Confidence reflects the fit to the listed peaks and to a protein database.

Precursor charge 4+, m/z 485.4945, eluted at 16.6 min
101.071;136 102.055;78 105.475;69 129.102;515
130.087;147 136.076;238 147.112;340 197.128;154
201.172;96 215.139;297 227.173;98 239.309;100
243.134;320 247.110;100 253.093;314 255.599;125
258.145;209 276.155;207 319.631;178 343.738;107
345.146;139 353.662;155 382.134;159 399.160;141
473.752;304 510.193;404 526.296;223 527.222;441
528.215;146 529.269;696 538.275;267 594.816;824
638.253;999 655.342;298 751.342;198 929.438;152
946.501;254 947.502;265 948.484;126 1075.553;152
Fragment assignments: y1 +K = 147.112, y2 +E = 276.155, y4 +HL = 526.296, y5 +E = 655.342, y7 +YK = 946.501, y7^2 = 473.752, y8 +E = 1075.553, y8^2 = 538.275, y9^2 +L = 594.816, b2 +DH = 253.093, b3 +E = 382.134, b4 +Q = 510.193, b4^2 = 255.599, b5 +Q = 638.253, b5^2 = 319.631, b6 +I = 751.342, y1-H2O = 129.102, y1-NH3 = 130.087, y2-H2O = 258.145, y8-H2O^2 = 529.269, int LE-CO = 215.139, int IL = 227.173, int LE = 243.134, imm. Q = 101.071, imm. E = 102.055, imm. Y = 136.076, y7 M+1 = 947.502
Candidate: DHEQQILEYKEHLEK 99%
PTMs: none
Formula: C85H131N23O29
Theoretical neutral mass: 1937.9483 Da
Precursor error: +0.3 ppm
Share of listed intensity explained: 81%
Bond coverage: 11 of 14
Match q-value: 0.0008
Source protein: Lamin-B3 (lmnb3.L, P10999)
Residues: 250-264
Protein's organism: Xenopus laevis
Order not fixed by the main ion series: D1-H2, Y9-K10, H12-L13

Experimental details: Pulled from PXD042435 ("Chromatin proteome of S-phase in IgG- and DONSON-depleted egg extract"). The sample is from Xenopus laevis. Conditions of this sample: material: egg extract replicating chromatin; fraction: band 07. Enzyme used for proteolysis: trypsin. Acquisition was done on Orbitrap Fusion Lumos.